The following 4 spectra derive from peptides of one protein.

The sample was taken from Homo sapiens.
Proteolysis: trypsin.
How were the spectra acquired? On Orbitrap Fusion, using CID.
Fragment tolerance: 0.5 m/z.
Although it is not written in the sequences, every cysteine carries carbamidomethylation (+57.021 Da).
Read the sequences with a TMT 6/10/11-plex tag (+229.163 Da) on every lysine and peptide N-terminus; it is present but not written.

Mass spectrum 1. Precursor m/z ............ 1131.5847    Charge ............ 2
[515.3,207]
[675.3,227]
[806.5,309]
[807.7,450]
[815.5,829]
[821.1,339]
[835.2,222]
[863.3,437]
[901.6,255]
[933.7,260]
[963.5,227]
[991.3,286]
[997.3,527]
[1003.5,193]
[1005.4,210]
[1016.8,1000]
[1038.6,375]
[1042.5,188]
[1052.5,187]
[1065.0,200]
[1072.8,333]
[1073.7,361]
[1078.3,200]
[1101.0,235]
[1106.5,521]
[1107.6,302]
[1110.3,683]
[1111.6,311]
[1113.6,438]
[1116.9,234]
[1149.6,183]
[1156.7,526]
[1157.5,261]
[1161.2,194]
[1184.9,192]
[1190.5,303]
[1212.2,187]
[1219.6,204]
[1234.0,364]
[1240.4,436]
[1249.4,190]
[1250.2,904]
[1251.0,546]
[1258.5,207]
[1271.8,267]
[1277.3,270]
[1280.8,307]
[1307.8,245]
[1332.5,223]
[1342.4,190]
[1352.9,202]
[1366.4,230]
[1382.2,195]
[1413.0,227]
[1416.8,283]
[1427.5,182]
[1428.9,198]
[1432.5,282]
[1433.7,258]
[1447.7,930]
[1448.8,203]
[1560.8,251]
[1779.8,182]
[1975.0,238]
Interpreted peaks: 515.3 y4-NH3, 807.7 y14++, 815.5 y7, 863.3 b5, 963.5 a6, 991.3 b6, 1106.5 b7, 1107.6 b7 13C, 1156.7 y10, 1157.5 y10 13C, 1219.6 b8, 1271.8 y11, 1332.5 b9, 1447.7 b10, 1448.8 b10 13C, 1560.8 b11, 1975.0 b15
Assignment: TMWQSQDLLDLGLEDLR
Reliability: 0.99

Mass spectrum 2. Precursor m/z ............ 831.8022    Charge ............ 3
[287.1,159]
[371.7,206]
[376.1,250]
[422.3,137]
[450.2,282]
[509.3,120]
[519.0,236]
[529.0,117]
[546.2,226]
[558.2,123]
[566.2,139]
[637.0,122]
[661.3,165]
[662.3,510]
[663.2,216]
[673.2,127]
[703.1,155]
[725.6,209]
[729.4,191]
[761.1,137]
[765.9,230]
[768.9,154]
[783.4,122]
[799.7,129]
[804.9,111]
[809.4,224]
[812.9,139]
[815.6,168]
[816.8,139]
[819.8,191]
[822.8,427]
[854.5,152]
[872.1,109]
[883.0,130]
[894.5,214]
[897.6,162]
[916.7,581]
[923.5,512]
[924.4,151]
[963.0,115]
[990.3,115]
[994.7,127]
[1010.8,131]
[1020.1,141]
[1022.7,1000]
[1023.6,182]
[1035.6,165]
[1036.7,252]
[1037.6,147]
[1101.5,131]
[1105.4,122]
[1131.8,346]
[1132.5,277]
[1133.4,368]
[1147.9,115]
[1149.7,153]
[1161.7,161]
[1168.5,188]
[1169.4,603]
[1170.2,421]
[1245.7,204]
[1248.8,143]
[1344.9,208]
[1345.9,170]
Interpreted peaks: 287.1 b1, 376.1 y1, 422.3 a2, 450.2 b2, 662.3 b4, 663.2 b4 13C, 673.2 y9++ or b10-H2O++, 729.4 y10++, 809.4 b5, 854.5 y5-NH3, 916.7 y13++, 923.5 b6, 924.4 b6 13C, 1022.7 y15++, 1036.7 b7, 1037.6 b7 13C, 1131.8 y7, 1149.7 b8, 1245.7 y8, 1248.8 b9, 1344.9 y9, 1345.9 y9 13C
Assignment: GYPDFNLIVNPYEPIRK
Reliability: 0.99

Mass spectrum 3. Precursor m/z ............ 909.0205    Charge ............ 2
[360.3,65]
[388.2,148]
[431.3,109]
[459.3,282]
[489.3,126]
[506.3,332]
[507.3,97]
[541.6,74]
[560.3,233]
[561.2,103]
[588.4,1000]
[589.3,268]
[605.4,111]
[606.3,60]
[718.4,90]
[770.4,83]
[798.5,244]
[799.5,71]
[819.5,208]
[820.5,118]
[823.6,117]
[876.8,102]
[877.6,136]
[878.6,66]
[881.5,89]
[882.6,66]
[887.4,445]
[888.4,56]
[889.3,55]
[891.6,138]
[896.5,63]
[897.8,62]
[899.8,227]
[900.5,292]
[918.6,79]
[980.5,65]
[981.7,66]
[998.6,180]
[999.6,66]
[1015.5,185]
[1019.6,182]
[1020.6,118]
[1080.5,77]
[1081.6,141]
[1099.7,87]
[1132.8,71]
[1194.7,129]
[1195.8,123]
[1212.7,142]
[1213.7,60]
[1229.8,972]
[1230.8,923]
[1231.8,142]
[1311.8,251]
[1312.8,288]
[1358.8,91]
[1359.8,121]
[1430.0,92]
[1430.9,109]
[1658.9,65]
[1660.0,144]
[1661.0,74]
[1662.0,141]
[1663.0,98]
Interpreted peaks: 360.3 a2, 388.2 b2, 431.3 a3, 459.3 b3, 489.3 y4-NH3, 506.3 y4, 507.3 y4 13C, 560.3 a4, 588.4 b4, 589.3 b4 13C, 605.4 y5, 718.4 y6, 770.4 a6, 798.5 b6, 799.5 b6 13C, 819.5 y7, 820.5 y7 13C, 881.5 b7-H2O, 918.6 y8, 980.5 b8-H2O, 998.6 b8, 999.6 b8 13C, 1019.6 y9, 1020.6 y9 13C, 1081.6 b9-H2O, 1099.7 b9, 1132.8 y10, 1194.7 b10-H2O, 1212.7 b10, 1213.7 b10 13C, 1229.8 y11, 1230.8 y11 13C, 1311.8 b11, 1358.8 y12, 1430.0 y13
Assignment: GTAEPITVTIVPAYR
Reliability: 0.99

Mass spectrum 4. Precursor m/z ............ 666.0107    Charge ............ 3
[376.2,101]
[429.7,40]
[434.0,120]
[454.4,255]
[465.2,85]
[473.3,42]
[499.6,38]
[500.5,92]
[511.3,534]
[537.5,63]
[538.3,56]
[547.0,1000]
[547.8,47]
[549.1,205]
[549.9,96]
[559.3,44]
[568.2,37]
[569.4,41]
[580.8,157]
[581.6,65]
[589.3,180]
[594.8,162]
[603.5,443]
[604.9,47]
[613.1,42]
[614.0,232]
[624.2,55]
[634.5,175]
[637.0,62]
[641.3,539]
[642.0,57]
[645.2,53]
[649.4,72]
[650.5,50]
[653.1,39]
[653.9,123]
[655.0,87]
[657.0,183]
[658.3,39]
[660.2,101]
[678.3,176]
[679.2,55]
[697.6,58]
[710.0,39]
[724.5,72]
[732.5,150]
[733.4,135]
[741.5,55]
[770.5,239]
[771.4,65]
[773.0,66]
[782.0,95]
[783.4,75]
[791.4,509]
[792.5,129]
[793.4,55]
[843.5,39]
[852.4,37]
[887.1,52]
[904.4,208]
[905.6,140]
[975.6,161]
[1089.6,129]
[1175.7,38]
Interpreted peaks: 454.4 b5++, 511.3 b6++, 547.0 b7++, 594.8 b8-NH3++ or b8-H2O++, 603.5 b8++, 614.0 y10++, 678.3 y5, 679.2 y5 13C, 724.5 b10++, 770.5 b4, 771.4 b4 13C, 782.0 b11++, 791.4 y6, 792.5 y6 13C, 904.4 y7, 905.6 y7 13C, 975.6 y8, 1089.6 y9
Assignment: YYTLHNAIIEDCVR
Reliability: 0.99

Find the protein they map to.
2'-5'-oligoadenylate synthase-like protein (OASL, Q15646).

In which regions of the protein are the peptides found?
TMWQSQDLLDLGLEDLR (111-127), GTAEPITVTIVPAYR (144-158), YYTLHNAIIEDCVR (280-293), GYPDFNLIVNPYEPIRK (362-378).

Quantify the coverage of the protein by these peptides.
63 of 514 residues, which is 12%.